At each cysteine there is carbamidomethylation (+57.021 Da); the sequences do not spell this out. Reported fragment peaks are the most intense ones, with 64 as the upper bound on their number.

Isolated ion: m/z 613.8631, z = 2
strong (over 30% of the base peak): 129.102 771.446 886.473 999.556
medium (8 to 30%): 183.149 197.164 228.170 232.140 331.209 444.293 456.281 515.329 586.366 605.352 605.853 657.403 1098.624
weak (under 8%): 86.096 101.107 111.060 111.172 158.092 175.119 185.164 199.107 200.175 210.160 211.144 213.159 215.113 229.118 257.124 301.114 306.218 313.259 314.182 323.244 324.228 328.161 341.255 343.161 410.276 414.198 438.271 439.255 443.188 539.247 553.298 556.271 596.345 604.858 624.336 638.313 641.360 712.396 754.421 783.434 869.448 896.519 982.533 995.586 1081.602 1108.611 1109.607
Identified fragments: y1 +R = 175.119 | y2 +G = 232.140 | y3 +V = 331.209 | y4 +I = 444.293 | y5 +A = 515.329 | y6 +A = 586.366 | y7 +A = 657.403 | y8 +N = 771.446 | y9 +D = 886.473 | y10 +L = 999.556 | y11 +V = 1098.624 | b2 +KV = 228.170 | b3 +L = 341.255 | b4 +D = 456.281 | b6 +NA = 641.360 | b7 +A = 712.396 | b8 +A = 783.434 | b9 +I = 896.519 | b10 +V = 995.586 | y1-NH3 = 158.092 | y2-NH3 = 215.113 | y3-NH3 = 314.182 | y8-NH3 = 754.421 | y9-NH3 = 869.448 | y10-NH3 = 982.533 | y11-NH3 = 1081.602 | b2-H2O = 210.160 | b2-NH3 = 211.144 | b3-H2O = 323.244 | b3-NH3 = 324.228 | b4-H2O = 438.271 | b4-NH3 = 439.255 | b5-NH3 = 553.298 | b6-NH3 = 624.336 | a1 = 101.107 | a2 = 200.175 | a3 = 313.259 | p-H2O++ = 604.858 | p-NH3++ = 605.352 | int(VL-CO) = 185.164 | int(VL) = 213.159 | int(LD) = 229.118 | int(NAA) = 257.124 | int(DNA) = 301.114 | int(NAAA) = 328.161 | int(LDN) = 343.161 | int(LDNA) = 414.198 | Imm-L/I = 86.096 | p-NH3++ M+1 = 605.853
First choice: KVLDNAAAIVGR, probability 0.99
Modifications: none | Molecular formula: C53H95N17O16 | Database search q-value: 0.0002 | Order taken from the database: none

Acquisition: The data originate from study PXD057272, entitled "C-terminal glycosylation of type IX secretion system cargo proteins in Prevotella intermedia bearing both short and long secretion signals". Sample source (organism): Prevotella intermedia ATCC 25611 = DSM 20706. Recorded for this sample: strain: ATCC 25611; medium: brain-heart infusion and tryptic soy broth with hemin, vitamin K and cysteine; time: 24 h growth. Peptides were generated by digestion with trypsin. MS/MS on Orbitrap Fusion Lumos, fragmentation by HCD.